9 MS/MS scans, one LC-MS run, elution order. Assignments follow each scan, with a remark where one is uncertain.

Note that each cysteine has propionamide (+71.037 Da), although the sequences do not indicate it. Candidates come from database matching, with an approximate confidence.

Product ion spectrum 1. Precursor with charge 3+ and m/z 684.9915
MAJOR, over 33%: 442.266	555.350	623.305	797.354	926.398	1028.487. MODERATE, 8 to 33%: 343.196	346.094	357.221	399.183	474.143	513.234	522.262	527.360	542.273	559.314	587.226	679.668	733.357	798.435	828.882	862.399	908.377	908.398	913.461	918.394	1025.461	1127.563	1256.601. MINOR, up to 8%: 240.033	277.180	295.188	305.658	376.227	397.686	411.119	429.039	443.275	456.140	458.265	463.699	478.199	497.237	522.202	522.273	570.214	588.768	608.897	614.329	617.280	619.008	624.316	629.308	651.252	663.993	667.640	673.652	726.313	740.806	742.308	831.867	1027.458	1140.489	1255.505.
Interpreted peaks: 522.262 (y4+), 623.305 (y5+ +T), 797.354 (y6+ +C), 399.183 (y6++), 926.398 (y7+ +E), 463.699 (y7++), 1025.461 (y8+ +V), 513.234 (y8++), 1140.489 (y9+ +D), 1255.505 (y10+ +D), 343.196 (b3+ +KDV), 442.266 (b4+ +V), 555.350 (b5+ +I), 798.435 (b7+ +QD), 913.461 (b8+ +D), 1028.487 (b9+ +D), 1127.563 (b10+ +V), 1256.601 (b11+ +E), 733.357 (y6-CH4SO+), 862.399 (y7-CH4SO+), 908.377 (y7-H2O+), 740.806 (y12-H2O++), 474.143 (QDDD internal), 522.202 (CTM[Oxidation]V internal)
Proposed peptides: {"KDVVIQDDDVECTM[Oxidation]VEK": "99%"}
Precursor error: +6.6 ppm | Cleavages seen: 10 of 16 | Neutral mass: 2051.953 Da | Order not fixed by the main ion series: K1-V3, Q6-D7, M14-K17

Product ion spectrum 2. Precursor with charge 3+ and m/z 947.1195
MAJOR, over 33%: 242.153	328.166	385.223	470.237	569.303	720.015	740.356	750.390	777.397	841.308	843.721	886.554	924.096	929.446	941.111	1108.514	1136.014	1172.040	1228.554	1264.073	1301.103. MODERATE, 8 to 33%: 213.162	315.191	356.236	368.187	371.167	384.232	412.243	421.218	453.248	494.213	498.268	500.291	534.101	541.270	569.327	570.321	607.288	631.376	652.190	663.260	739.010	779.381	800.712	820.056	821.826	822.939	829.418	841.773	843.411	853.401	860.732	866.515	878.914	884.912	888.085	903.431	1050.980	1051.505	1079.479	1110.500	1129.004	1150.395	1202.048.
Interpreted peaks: 777.397 (y15++), 1136.014 (y24++), 1228.554 (y27++ +GGA), 1264.073 (y28++ +A), 242.153 (b3+ +AAV), 498.268 (b7+), 569.303 (b8+ +A), 740.356 (b11+ +GGG), 866.515 (y8-H2O+), 779.381 (b12-H2O+), 941.111 (prec-H2O+++)
Proposed peptides: {"AAVAAGGAGGGGEGSTDGGM[Oxidation]SPSHPLGILTDR": "60%"}
Neutral mass: 2838.337 Da

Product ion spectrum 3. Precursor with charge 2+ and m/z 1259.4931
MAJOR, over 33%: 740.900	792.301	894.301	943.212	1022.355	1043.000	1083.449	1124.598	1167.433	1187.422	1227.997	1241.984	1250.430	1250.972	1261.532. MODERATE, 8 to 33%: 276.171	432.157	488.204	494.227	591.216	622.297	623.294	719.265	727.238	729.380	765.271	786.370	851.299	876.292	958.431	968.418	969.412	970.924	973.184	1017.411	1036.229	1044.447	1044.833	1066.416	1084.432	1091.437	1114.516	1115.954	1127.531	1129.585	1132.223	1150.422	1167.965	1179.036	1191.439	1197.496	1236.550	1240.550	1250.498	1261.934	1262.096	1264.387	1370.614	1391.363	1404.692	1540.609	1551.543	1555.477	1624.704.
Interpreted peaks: 494.227 (y4+), 622.297 (y5+ +Q), 968.418 (y8+ +CAT), 1083.449 (y9+ +D), 1624.704 (y14+), 432.157 (b4+), 894.301 (b8+), 1022.355 (b9+ +Q), 1150.422 (b10+ +Q), 1066.416 (y9-NH3+), 876.292 (b8-H2O+), 1250.498 (prec-H2O++)
Proposed peptides: {"NADMSEDMQQDAVDCATQAM[Oxidation]EK": "90%"}
Precursor error: -1.9 ppm | Cleavages seen: 8 of 21 | Protein match: Dynein light chain 2, cytoplasmic (DYNLL2, Q96FJ2) | Neutral mass: 2516.972 Da | Order not fixed by the main ion series: N1-M4, S5-M8, D11-V13, C15-T17, A19-K22

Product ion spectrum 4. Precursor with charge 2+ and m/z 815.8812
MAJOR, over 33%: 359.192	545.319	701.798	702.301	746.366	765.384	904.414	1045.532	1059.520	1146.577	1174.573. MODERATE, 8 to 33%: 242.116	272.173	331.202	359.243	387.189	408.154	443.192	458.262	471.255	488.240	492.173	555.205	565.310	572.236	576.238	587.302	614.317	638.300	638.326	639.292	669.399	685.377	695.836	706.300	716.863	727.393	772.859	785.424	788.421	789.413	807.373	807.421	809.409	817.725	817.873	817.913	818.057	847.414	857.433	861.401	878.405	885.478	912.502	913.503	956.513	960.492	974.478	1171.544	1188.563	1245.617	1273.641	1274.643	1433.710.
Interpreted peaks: 359.243 (y3+ +LAR), 545.319 (y4+ +W), 788.421 (y6+ +GW), 1059.520 (y8+ +PC), 1188.563 (y9+ +E), 443.192 (b4+), 572.236 (b5+ +E), 1171.544 (y9-NH3+), 555.205 (b5-NH3+), 807.373 (prec-NH3++)
Proposed peptides: {"ANEQEPCGWWLAR": "90%"}
Precursor error: +7.4 ppm | Cleavages seen: 5 of 12 | Protein match: RNA-binding protein FXR2 (FXR2, P51116) | Neutral mass: 1629.748 Da | Order not fixed by the main ion series: A1-Q4, P6-C7, G8-W9, L11-R13

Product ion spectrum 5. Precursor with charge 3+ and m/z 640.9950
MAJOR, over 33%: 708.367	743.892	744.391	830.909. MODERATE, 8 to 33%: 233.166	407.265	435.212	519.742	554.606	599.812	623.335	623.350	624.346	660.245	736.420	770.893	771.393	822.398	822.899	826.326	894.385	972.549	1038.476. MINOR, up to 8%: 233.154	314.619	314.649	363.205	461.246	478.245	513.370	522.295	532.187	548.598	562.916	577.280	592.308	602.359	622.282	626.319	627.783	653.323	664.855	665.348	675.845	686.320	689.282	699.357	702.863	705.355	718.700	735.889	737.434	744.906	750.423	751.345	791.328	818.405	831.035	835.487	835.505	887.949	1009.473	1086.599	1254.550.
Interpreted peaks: 407.265 (y3+ +FIK), 522.295 (y4+ +D), 623.335 (y5+ +T), 736.420 (y6+ +L), 835.487 (y7+ +V), 972.549 (y8+ +H), 1086.599 (y9+ +N), 664.855 (y11++ +NQ), 708.367 (y12++ +S), 743.892 (y13++ +A), 830.909 (y14++ +C), 435.212 (b3+ +FIC), 887.949 (b15++), 699.357 (y12-H2O++), 822.398 (b14-H2O++), 233.166 (a2+), 744.391 (y13++ isotope), 822.899 (b14-H2O++ isotope)
Proposed peptides: {"FICASNQNHVLTDFIK": "99%"}
Precursor error: +3.5 ppm | Cleavages seen: 12 of 15 | Protein match: Threonine synthase-like 1 (THNSL1, Q8IYQ7) | Neutral mass: 1919.963 Da | Order not fixed by the main ion series: F1-I2, N6-Q7, F14-I15

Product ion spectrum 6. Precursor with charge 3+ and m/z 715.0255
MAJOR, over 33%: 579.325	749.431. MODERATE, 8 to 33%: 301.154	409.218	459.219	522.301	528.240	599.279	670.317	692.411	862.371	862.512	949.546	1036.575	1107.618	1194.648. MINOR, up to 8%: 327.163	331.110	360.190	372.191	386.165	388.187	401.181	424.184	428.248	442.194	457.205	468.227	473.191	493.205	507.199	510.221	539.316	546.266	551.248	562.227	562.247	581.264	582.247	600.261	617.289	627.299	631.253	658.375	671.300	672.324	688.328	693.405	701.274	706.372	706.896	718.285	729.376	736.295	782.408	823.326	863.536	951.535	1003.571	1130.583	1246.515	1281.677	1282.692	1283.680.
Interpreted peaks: 409.218 (y3+ +AYR), 522.301 (y4+ +L), 579.325 (y5+ +G), 692.411 (y6+ +L), 749.431 (y7+ +G), 862.512 (y8+ +L), 949.546 (y9+ +S), 1036.575 (y10+ +S), 1107.618 (y11+ +A), 1194.648 (y12+ +S), 1281.677 (y13+ +S), 301.154 (b3+ +SNV), 372.191 (b4+ +A), 459.219 (b5+ +S), 617.289 (b7+ +SA), 688.328 (b8+ +A), 862.371 (b9+ +C), 442.194 (b5-NH3+), 528.240 (b6-H2O+), 599.279 (b7-H2O+), 600.261 (b7-NH3+), 670.317 (b8-H2O+), 671.300 (b8-NH3+)
Proposed peptides: {"SNVASSAACSSASSLGLGLAYR": "99%"}
Precursor error: +8.0 ppm | Cleavages seen: 16 of 21 | Protein match: Alpha-internexin (INA, Q16352) | Neutral mass: 2142.055 Da | Order not fixed by the main ion series: S1-V3, S6-A7, A20-R22

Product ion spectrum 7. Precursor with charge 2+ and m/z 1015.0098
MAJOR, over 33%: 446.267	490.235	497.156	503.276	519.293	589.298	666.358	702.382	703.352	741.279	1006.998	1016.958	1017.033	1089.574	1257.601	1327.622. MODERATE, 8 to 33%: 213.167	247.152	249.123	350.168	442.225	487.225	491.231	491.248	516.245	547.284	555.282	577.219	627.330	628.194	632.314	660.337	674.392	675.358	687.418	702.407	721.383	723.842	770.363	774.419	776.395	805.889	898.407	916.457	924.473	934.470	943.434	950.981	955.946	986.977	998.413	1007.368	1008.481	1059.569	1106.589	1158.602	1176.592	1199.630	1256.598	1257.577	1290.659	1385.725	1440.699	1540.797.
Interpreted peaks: 446.267 (y4+), 666.358 (y6+ +YG), 1256.598 (y12+), 1327.622 (y13+ +A), 1440.699 (y14+ +I), 490.235 (b5+), 589.298 (b6+ +V), 702.382 (b7+ +I), 249.123 (a2+), 674.392 (a7+), 1257.601 (y12+ isotope)
Proposed peptides: {"FEGGVVIAADM[Oxidation]LGSYGSLAR": "90%"}
Precursor error: +3.2 ppm | Cleavages seen: 6 of 19 | Protein match: Proteasome subunit beta type-4 (PSMB4, P28070) | Neutral mass: 2028.005 Da | Order not fixed by the main ion series: F1-V5, A9-S14, Y15-G16, S17-R20

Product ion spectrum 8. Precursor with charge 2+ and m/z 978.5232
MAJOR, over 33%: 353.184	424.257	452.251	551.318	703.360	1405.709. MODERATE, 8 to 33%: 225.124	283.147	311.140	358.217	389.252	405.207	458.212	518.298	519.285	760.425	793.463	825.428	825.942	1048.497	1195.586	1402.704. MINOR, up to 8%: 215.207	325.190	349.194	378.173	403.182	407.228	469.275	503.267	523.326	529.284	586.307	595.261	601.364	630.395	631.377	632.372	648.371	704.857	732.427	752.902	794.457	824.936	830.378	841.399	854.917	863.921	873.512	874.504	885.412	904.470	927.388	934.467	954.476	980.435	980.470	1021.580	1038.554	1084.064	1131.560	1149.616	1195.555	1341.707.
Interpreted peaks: 601.364 (y5+), 1048.497 (y9+), 1195.586 (y10+ +F), 1405.709 (y12+ +PL), 703.360 (y12++), 752.902 (y13++ +V), 225.124 (b2+ +[Gln->pyro-Glu]-QL), 353.184 (b3+ +Q), 452.251 (b4+ +V), 551.318 (b5+ +V), 648.371 (b6+ +P), 1341.707 (y12-CH4SO+), 325.190 (a3+), 424.257 (a4+), 523.326 (a5+)
Proposed peptides: {"[Gln->pyro-Glu]-QLQVVPLFGDM[Oxidation]QIELAR": "99%"}
Precursor error: +6.8 ppm | Cleavages seen: 8 of 16 | Neutral mass: 1955.032 Da | Order not fixed by the main ion series: Q1-L2, G9-Q12, I13-R17

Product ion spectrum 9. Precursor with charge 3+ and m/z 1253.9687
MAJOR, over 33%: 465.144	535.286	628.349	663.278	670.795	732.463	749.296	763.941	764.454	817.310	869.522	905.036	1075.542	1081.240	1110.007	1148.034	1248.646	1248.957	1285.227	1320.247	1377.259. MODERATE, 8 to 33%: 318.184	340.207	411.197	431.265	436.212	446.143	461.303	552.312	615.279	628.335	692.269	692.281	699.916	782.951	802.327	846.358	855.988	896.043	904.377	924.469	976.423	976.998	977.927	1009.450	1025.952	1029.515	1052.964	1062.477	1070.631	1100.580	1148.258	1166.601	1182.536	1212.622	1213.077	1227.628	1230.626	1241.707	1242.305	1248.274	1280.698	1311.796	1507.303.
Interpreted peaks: 732.463 (y6+), 869.522 (y7+ +H), 1241.707 (y11+), 905.036 (y18++), 1070.631 (y21++ +ALF), 1320.247 (y26++), 1377.259 (y27++ +N), 896.043 (y18-H2O++), 817.310 (b10-H2O+), 1248.274 (prec-NH3+++)
Proposed peptides: {"M[Oxidation]DGGSGGLGSGDNAPTTEALFVALGAGVTALSHPLLYVK": "60%"}
Neutral mass: 3758.884 Da

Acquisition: The sample was sourced from Homo sapiens. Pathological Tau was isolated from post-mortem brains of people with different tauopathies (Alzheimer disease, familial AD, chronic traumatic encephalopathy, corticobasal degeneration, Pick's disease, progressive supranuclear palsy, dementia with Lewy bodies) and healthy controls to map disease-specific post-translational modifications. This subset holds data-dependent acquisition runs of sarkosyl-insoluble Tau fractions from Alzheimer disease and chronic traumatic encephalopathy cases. Conditions of this sample: material: cerebral cortex; clinical group: chronic traumatic encephalopathy; extract: sarkosyl-insoluble fraction. Enzymatic digestion was performed using trypsin. Which instrument? timsTOF Pro.